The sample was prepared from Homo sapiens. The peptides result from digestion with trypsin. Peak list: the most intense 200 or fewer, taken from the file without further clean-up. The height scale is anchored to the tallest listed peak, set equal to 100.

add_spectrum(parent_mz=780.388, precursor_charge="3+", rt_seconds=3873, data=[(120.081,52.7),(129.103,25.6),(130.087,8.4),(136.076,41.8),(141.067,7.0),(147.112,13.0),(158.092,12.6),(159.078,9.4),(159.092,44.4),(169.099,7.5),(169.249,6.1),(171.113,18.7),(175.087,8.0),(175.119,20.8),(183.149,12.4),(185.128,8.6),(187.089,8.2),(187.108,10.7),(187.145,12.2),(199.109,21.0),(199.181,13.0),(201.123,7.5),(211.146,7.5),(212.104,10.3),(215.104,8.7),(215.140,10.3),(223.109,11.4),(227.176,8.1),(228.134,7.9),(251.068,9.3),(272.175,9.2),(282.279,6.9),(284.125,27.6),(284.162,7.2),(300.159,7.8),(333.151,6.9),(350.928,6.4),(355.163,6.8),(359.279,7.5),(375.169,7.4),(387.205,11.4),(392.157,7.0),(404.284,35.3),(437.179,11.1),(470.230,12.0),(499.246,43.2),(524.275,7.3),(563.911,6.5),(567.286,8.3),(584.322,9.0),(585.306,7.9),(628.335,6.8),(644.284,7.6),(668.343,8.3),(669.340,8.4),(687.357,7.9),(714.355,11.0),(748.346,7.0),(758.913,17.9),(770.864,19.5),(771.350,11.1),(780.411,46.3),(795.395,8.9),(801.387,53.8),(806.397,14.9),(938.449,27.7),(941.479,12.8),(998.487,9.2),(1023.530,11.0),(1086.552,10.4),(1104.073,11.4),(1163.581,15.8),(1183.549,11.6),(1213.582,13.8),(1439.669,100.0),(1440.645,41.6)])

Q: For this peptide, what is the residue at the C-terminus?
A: Arginine, written R.

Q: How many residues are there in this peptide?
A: Number of residues: 21.

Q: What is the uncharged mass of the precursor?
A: From (m/z − 1.00728) × 3 we get 2338.142 Da.

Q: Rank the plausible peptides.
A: TPTC[Carbamidomethyl]LLLTPEGAFHSFGYTAR - very strong, 99%

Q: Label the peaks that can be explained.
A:
* 1439.669 = y13
* 801.387 = y7
* 120.081 = F immonium
* 136.076 = Y immonium
* 938.449 = y8
* 284.125 = PEG internal
* 199.109 = b2
* 175.119 = y1
* 770.864 = y14++
* 171.113 = a2
* 1213.582 = y11
* 158.092 = y1-NH3
* 387.205 = C[Carbamidomethyl]LL internal
* 714.355 = y6
* 567.286 = y5
* 668.343 = b6-H2O
* 585.306 = PTC[Carbamidomethyl]LL internal
* 300.159 = b3
* 375.169 = TC[Carbamidomethyl]L internal
* 355.163 = PEGA internal

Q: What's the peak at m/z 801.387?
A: The ion observed at m/z 801.387 is y7. It represents the last 7 residues (SFGYTAR), charge 1+.

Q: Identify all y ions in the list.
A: y1, y5, y6, y7, y8, y11, y13 and y14.

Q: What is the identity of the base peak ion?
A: That's y13 at m/z 1439.669, in other words the last 13 residues (PEGAFHSFGYTAR), charge 1+.